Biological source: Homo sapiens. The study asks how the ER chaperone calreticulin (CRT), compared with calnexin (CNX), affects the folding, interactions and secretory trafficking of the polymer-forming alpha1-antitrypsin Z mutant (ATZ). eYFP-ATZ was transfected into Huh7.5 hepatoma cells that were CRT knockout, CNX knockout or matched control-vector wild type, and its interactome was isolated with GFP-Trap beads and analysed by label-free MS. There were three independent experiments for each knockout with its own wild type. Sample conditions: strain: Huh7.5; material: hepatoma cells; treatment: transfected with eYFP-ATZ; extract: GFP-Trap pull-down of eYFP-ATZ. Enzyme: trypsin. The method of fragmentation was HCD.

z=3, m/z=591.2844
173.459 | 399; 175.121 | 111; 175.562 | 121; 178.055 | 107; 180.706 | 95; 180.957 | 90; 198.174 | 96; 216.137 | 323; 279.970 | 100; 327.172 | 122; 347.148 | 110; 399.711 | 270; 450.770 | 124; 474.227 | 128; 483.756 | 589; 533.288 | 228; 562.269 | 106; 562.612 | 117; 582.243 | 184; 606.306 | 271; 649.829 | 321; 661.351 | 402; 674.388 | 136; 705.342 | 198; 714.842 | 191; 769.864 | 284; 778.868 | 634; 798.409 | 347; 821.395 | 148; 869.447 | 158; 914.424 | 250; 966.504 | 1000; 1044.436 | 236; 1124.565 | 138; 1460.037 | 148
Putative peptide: SKEESSGTPAHQMNLR
How sure: secure
Theoretical neutral mass: 1770.8319 Da
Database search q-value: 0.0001
Fragment ions: 175.121 (y1); 533.288 (y4); 661.351 (y5); 798.409 (y6); 399.711 (y6++); 869.447 (y7); 966.504 (y8); 483.756 (y8++); 1124.565 (y10); 606.306 (y11++); 649.829 (y12++); 778.868 (y14++); 216.137 (b2); 474.227 (b4); 705.342 (y13-H2O++); 769.864 (y14-H2O++); 327.172 (b3-H2O)